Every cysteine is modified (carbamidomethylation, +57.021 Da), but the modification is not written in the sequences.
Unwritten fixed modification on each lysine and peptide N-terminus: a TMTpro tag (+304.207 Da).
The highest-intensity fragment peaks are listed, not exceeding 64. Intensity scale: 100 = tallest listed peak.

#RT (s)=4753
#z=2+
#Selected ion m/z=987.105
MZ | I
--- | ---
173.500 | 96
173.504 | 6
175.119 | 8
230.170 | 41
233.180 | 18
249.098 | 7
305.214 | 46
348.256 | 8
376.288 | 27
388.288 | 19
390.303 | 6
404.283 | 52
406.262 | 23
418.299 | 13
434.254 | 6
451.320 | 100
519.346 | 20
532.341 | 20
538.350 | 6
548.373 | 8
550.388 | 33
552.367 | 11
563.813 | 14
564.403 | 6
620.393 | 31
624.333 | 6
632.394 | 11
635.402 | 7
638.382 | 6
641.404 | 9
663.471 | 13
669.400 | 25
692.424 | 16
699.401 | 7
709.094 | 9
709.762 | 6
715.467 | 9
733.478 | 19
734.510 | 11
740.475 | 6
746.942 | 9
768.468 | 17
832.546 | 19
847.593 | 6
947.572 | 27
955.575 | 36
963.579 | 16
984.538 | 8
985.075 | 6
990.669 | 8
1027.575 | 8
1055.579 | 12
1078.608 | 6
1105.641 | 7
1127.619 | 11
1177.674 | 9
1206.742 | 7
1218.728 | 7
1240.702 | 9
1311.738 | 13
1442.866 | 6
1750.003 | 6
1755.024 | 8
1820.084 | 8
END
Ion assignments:
451.32: y(1) +K
550.39: y(2) +V
663.47: y(3) +I
734.51: y(4) +A
847.59: y(5) +L
404.28: b(1) +V
532.34: b(2) +Q
669.40: b(3) +H
768.47: b(4) +V
984.54: b(6) +TD
1055.58: b(7) +A
563.81: b(8)^2 +A
376.29: a(1)
641.40: a(3)
740.48: a(4)
305.21: tag ion
Suggested sequence: VQHVTDAALAIVK
Probability correct: 99%
Chemical formula: C77[13C]14H155N19[15N]4O24; Matched intensity: 38%; Bond coverage: 11 of 12; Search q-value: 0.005; Protein match: Acylglycerol kinase, mitochondrial (Agk, D3Z9L0); Residues: 241-253; Precursor neutral mass: 1972.195 Da; Residues the ladder does not order: T5-D6

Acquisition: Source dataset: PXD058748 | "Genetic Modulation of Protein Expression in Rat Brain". Biological source: Rattus norvegicus. Sample details: material: whole brain. The digesting enzyme was trypsin. These are HCD spectra acquired on Orbitrap Fusion.